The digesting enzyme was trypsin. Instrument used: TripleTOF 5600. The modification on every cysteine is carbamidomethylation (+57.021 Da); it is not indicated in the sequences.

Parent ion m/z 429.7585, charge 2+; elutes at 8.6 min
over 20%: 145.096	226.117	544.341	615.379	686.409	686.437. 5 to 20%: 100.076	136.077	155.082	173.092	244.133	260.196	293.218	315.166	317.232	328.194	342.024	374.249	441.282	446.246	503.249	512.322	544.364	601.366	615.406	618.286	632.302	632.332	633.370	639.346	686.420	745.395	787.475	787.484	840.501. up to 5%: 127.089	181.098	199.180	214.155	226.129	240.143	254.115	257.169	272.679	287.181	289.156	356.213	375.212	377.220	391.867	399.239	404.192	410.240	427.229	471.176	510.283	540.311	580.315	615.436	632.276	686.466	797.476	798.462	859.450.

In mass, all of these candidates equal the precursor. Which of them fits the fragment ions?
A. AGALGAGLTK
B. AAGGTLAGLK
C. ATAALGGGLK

C, ATAALGGGLK. Tally of matched b and y ions: 1 for A, 2 for B and 9 for C.

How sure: 0.99
Matched peaks:
145.096  a2
155.082  b2-H2O
173.092  b2
226.117  b3-H2O
244.133  b3
260.196  y2
272.679  y6^2+
315.166  b4
410.240  b5-H2O
544.341  y6
615.379  y7
686.420  y8
787.475  y9